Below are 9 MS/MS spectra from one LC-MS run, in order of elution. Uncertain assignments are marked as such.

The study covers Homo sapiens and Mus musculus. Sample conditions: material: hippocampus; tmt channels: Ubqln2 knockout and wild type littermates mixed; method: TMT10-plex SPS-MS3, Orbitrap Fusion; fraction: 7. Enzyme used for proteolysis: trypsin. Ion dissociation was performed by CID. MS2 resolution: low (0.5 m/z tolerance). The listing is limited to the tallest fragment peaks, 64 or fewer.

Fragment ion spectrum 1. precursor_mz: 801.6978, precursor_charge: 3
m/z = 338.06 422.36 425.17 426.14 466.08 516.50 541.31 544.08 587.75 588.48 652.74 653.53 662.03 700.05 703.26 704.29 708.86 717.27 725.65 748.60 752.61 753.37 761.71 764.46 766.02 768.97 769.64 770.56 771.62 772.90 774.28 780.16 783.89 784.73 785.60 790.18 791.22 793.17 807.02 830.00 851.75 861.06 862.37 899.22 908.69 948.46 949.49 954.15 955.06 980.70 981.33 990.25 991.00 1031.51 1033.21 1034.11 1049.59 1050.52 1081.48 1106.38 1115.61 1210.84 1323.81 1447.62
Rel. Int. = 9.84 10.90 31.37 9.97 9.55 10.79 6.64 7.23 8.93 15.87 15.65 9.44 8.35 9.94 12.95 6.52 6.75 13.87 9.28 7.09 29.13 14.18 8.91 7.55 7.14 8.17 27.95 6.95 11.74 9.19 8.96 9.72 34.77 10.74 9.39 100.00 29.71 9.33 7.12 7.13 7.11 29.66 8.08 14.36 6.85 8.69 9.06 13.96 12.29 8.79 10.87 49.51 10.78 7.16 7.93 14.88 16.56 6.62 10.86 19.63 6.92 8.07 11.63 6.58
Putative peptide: [TMT6plex]-VGTGDTTSTGSEQYSDYSYR
Assignment confidence: 99%
Next best: none found
Assigned peaks: 338.06 -> y2, 425.17 -> y3, 426.14 -> y3 isotope, 541.31 -> y8^2+, 544.08 -> b4, 588.48 -> b11-18^2+ or y4, 652.74 -> b12-18^2+, 662.03 -> b12^2+, 703.26 -> y5, 704.29 -> y5 isotope, 771.62 -> y13^2+, 790.18 -> y6, 791.22 -> y6 isotope, 908.69 -> b16^2+, 948.46 -> b8, 990.25 -> b17^2+, 1031.51 -> b9-18, 1049.59 -> b9, 1050.52 -> b9 isotope, 1081.48 -> y8

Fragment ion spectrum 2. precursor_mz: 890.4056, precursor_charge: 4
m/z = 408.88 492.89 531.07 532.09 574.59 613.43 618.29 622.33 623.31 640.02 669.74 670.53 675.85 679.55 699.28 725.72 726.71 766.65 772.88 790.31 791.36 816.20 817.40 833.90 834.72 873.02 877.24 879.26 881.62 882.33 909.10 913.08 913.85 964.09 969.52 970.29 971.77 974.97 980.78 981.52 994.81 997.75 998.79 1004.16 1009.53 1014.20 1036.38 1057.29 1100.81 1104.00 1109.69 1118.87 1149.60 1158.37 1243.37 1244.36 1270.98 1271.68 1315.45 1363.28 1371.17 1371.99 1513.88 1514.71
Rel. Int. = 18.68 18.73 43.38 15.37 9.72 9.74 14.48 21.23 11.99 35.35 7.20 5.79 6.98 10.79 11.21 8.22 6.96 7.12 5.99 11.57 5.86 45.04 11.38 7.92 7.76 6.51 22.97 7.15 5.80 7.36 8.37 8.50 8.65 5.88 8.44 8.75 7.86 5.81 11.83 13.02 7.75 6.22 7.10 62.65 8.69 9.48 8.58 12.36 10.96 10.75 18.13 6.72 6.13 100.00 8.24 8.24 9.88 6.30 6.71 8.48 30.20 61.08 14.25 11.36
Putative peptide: [TMT6plex]-RVEELQYMGDESSANSSSDPESNPTSPMAGR at M+1
Assignment confidence: 90%
Next best: [TMT6plex]-RVEELQYMGDESSAN[Deamidated]SSSDPESNPTSPMAGR (10%)
Either deamidation, or the instrument picked a heavier isotope.
Assigned peaks, assuming the first: 408.88 -> y8^2+, 492.89 -> b6^2+, 531.07 -> y5, 532.09 -> y5 isotope, 574.59 -> b7^2+, 618.29 -> y6, 622.33 -> y12^2+, 640.02 -> b8^2+, 725.72 -> b10^2+, 766.65 -> y15^2+, 790.31 -> b11^2+, 816.20 -> y8, 833.90 -> b12^2+, 877.24 -> b13^2+, 913.08 -> b14^2+, 970.29 -> b15^2+, 1057.29 -> b17^2+, 1100.81 -> b18^2+, 1158.37 -> b19^2+, 1243.37 -> y12, 1270.98 -> b21^2+, 1371.99 -> b23^2+, 1513.88 -> b26^2+

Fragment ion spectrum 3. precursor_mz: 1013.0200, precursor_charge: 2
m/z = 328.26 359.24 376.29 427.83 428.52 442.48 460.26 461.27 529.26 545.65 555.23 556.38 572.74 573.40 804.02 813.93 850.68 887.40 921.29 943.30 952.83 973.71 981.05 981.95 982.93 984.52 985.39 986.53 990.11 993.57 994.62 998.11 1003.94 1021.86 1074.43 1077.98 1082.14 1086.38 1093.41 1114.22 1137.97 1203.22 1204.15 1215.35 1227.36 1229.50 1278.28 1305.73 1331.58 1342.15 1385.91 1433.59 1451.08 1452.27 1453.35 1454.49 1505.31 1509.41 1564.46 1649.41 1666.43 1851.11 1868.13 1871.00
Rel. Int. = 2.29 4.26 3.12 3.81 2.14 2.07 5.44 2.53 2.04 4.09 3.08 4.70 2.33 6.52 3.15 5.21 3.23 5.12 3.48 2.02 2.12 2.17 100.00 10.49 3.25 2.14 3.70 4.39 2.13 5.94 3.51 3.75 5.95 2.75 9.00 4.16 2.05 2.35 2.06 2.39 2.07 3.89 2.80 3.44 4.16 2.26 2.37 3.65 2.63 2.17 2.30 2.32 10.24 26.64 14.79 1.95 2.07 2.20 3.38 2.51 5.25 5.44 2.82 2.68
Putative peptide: [TMT6plex]-ETIPLQ[Deamidated]ESTLYTEDR
Assignment confidence: 65%
Next best: none found
Assigned peaks: 359.24 -> b1, 460.26 -> b2, 555.23 -> b3-18, 573.40 -> b3, 984.52 -> y8, 1229.50 -> b9, 1851.11 -> b14

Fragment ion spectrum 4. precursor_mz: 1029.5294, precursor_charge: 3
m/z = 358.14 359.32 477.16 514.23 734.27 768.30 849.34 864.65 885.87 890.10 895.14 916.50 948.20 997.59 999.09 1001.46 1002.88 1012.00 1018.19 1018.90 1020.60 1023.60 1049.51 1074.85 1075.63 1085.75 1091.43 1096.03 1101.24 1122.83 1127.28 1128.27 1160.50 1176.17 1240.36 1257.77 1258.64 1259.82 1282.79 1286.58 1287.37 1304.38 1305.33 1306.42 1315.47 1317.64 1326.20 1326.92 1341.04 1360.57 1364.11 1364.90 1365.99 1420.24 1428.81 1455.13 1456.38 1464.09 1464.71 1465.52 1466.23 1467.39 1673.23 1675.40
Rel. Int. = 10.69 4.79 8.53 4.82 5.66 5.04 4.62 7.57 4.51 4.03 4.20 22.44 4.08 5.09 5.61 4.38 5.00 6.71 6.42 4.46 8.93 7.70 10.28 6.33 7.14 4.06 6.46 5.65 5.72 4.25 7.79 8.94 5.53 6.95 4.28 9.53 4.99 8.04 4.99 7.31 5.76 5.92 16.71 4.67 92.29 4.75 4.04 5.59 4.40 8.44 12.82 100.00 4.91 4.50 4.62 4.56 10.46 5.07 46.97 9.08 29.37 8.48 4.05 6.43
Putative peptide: [TMT6plex]-QVGGPVQAAAFRPGC[Carbamidomethyl]PASSLAVQEAAC[Carbamidomethyl]R at M+2
Assignment confidence: 40%
Next best: [TMT6plex]-QVGGPVQAAAFRPGC[Carbamidomethyl]PASSLAVQ[Deamidated]EAAC[Carbamidomethyl]R at M+1 (5%)
Either deamidation, or the instrument picked a heavier isotope.
Assigned peaks, assuming the first: 358.14 -> b1, 477.16 -> y4, 514.23 -> b3, 734.27 -> y6, 1020.60 -> b9-17, 1176.17 -> b22^2+, 1240.36 -> b23^2+, 1257.77 -> y24^2+, 1364.11 -> y27^2+

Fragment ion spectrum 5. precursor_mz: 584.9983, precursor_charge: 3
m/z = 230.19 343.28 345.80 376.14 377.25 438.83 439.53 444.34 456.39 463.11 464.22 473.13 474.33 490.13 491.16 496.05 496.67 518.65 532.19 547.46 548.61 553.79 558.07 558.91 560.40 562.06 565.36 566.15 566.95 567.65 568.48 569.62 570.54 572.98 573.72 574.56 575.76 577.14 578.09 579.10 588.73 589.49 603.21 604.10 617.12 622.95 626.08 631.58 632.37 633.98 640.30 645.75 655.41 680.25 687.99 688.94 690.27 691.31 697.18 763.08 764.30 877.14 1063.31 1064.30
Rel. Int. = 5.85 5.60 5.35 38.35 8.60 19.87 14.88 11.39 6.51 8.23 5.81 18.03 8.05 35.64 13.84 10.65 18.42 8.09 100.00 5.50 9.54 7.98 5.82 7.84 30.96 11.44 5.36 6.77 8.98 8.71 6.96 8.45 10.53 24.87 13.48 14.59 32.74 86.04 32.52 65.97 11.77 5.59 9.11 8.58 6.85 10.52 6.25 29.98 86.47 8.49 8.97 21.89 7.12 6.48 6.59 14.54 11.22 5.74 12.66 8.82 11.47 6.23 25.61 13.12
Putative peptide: [TMT6plex]-ELQ[Deamidated]YIDAISNK[TMT6plex]
Assignment confidence: 70%
Next best: none found
Assigned peaks: 345.80 -> y4^2+, 376.14 -> y1, 377.25 -> y1 isotope, 438.83 -> y6^2+, 439.53 -> b5^2+, 473.13 -> y2-17, 490.13 -> y2, 491.16 -> y2 isotope, 496.67 -> b6^2+, 532.19 -> b7^2+, 577.14 -> y3, 578.09 -> y3 isotope, 579.10 -> p-18^3+, 588.73 -> b8^2+, 632.37 -> b9^2+, 680.25 -> b10-18^2+, 690.27 -> y4, 691.31 -> y4 isotope, 764.30 -> b4, 877.14 -> b5, 1063.31 -> b7, 1064.30 -> b7 isotope

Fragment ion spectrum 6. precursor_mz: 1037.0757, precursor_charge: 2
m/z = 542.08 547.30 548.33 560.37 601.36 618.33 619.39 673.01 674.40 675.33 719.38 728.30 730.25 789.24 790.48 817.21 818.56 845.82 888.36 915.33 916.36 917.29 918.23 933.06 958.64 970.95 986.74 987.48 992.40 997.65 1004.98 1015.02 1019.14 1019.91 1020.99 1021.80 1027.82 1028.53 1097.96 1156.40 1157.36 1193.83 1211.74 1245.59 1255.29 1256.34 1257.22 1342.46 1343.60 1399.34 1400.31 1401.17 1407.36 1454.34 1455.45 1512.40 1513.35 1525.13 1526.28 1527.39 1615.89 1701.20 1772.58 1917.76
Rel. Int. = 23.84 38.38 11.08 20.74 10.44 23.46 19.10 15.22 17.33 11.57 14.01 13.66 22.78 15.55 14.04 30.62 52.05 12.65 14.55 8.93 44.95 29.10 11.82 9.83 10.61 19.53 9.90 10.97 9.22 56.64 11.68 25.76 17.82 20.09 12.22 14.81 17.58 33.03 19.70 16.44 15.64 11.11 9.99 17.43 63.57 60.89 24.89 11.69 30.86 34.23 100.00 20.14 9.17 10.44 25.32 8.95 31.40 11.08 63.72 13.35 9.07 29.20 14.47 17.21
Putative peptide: [TMT6plex]-AASTLGSPLEAQVAPGFAR at M+1
Assignment confidence: 99%
Next best: none found
Assigned peaks: 542.08 -> b4-18, 547.30 -> y5, 548.33 -> y5 isotope, 560.37 -> b4, 618.33 -> y6, 730.25 -> b6, 817.21 -> b7, 916.36 -> y9, 917.29 -> y9 isotope, 1156.40 -> b10, 1255.29 -> y12, 1256.34 -> y12 isotope, 1342.46 -> y13, 1399.34 -> y14

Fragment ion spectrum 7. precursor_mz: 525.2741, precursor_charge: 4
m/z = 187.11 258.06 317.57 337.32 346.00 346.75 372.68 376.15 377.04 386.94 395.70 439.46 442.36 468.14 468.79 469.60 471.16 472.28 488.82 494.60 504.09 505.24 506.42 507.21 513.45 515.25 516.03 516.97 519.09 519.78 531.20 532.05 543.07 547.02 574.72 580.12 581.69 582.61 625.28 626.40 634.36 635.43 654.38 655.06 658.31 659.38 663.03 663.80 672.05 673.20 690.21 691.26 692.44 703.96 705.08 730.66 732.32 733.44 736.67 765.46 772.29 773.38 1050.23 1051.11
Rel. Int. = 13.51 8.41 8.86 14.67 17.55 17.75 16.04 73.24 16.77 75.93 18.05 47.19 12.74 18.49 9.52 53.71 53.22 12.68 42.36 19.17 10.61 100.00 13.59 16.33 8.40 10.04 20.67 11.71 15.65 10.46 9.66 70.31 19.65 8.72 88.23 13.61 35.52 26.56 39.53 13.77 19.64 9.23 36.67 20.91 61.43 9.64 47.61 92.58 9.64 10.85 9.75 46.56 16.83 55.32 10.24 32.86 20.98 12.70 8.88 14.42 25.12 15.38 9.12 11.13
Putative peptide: [TMT6plex]-AGLPGFYDPC[Carbamidomethyl]VGEEK[TMT6plex] at M+1
Assignment confidence: 99%
Next best: none found
Assigned peaks: 317.57 -> y3^2+, 376.15 -> y1, 377.04 -> y1 isotope, 395.70 -> y5^2+, 468.14 -> b7^2+, 471.16 -> b3, 472.28 -> b3 isotope, 505.24 -> y2, 506.42 -> y2 isotope, 574.72 -> b9^2+, 581.69 -> y8^2+, 625.28 -> b5, 626.40 -> b5 isotope, 634.36 -> y3, 635.43 -> y3 isotope, 654.38 -> b10^2+, 663.80 -> y9^2+, 691.26 -> y4, 692.44 -> y4 isotope, 703.96 -> b11^2+, 732.32 -> b12^2+, 736.67 -> y10^2+, 765.46 -> y11^2+, 772.29 -> b6 or y5-18

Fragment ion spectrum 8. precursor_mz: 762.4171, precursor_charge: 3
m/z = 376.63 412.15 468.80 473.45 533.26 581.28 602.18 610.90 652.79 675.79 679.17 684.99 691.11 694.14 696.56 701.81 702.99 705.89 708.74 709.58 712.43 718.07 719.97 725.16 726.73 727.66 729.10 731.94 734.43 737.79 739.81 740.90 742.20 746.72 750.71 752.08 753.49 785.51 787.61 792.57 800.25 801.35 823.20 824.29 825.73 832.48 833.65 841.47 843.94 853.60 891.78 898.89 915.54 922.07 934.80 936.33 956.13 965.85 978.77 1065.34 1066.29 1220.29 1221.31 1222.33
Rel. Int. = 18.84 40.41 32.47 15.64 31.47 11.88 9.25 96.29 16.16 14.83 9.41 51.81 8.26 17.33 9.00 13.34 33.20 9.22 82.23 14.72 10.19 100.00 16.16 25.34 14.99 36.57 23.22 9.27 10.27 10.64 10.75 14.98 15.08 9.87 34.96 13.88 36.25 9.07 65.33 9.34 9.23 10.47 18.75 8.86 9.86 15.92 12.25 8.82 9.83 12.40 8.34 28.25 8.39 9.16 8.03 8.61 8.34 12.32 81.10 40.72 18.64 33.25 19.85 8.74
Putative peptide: [TMT6plex]-GSLPPAALEPQTTVIHNPVD
Assignment confidence: 90%
Next best: none found
Assigned peaks: 533.26 -> b9^2+, 610.90 -> y11^2+, 694.14 -> y6, 696.56 -> b12^2+, 731.94 -> y13^2+, 737.79 -> b13-18^2+, 746.72 -> b13^2+, 752.08 -> b6, 823.20 -> b7, 824.29 -> b7 isotope, 843.94 -> b15-18^2+, 936.33 -> b8, 978.77 -> b17^2+, 1065.34 -> b9, 1066.29 -> b9 isotope, 1220.29 -> y11, 1221.31 -> y11 isotope

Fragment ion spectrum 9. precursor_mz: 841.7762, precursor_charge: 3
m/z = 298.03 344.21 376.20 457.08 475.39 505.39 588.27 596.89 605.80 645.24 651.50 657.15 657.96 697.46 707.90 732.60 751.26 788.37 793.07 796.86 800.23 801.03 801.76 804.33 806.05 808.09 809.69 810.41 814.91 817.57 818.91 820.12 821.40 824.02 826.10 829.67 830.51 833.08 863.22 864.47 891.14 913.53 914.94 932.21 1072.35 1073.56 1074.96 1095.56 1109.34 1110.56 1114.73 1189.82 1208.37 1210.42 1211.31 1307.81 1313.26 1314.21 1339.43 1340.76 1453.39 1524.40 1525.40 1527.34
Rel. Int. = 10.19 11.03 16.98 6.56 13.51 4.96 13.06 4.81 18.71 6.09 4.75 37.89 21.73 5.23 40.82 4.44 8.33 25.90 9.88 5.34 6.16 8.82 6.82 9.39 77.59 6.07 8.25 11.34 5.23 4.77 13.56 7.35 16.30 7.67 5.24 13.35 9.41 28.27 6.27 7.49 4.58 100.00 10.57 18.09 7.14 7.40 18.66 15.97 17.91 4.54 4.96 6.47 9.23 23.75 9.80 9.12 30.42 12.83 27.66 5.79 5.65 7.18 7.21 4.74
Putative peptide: [TMT6plex]-NAAGEAGLPVTPGSGPWGSAASLGR[Methyl]
Assignment confidence: 35%
Next best: none found
Assigned peaks: 344.21 -> b1, 588.27 -> y6, 605.80 -> b11^2+, 645.24 -> b12-18^2+, 657.15 -> y14^2+, 707.90 -> y15^2+, 796.86 -> y17-18^2+, 800.23 -> b7, 806.05 -> y17^2+, 891.14 -> y19^2+, 913.53 -> b8, 1072.35 -> y11, 1109.34 -> b10, 1210.42 -> b11, 1211.31 -> b11 isotope, 1307.81 -> b12, 1313.26 -> y14, 1314.21 -> y14 isotope